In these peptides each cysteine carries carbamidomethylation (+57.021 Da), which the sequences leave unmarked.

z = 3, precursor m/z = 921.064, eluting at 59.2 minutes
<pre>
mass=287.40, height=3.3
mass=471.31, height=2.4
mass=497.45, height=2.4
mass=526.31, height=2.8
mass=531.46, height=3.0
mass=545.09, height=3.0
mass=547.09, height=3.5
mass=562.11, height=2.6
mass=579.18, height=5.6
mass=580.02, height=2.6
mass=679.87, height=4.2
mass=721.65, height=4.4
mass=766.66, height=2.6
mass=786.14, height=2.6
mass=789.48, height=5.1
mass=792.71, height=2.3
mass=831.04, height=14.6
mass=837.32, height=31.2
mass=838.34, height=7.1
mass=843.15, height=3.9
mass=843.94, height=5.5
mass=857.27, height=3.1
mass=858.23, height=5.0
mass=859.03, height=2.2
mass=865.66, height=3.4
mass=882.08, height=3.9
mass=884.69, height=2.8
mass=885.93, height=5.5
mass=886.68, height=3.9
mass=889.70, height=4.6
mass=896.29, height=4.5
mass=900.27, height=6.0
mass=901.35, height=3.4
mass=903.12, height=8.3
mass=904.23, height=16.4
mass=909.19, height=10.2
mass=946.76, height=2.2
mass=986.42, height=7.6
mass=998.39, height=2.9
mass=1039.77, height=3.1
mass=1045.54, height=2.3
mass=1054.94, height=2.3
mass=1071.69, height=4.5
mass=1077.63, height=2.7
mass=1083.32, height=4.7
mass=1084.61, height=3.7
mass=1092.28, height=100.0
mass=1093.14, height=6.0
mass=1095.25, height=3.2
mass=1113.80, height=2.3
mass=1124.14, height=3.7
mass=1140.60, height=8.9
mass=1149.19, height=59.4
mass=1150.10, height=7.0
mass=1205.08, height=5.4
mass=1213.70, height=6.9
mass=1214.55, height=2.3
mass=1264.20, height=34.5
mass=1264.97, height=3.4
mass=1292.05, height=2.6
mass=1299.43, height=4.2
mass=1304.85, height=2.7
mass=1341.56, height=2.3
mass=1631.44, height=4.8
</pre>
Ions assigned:
m/z 526.31: y4
m/z 471.31: y8^2
m/z 998.39: y9 +G
m/z 679.87: y12^2 +MDN
m/z 786.14: y14^2 +IV
m/z 885.93: y16^2 +AE
m/z 1092.28: y20^2
m/z 1149.19: y21^2 +N
m/z 1213.70: y22^2 +E
m/z 1264.20: y23^2 +T
m/z 579.18: b5
m/z 837.32: y23-H2O^3
m/z 580.02: b5 M+1
First choice: YATENPDEAAEIVMDNGGQDDNHQK - 99%
Modifications: none
Theoretical neutral mass: 2760.1569 Da
Intensity explained: 53%
Bonds covered: 10 of 24
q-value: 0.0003

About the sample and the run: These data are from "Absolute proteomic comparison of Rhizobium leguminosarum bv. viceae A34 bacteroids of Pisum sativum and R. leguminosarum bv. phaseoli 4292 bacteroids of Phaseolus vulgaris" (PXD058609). Bacteroid proteomes of near isogenic Rhizobium leguminosarum strains were compared between pea nodules (bv. viciae A34) and common bean nodules (bv. phaseoli 4292). Absolute protein abundance was measured with a Hi3 spike-in standard, using three biological replicates each run three times. Sample details: material: root nodule bacteroids. Digestion: trypsin. Acquired on LTQ Orbitrap with CID. Fragment masses are of low resolution, good to about 0.5 m/z.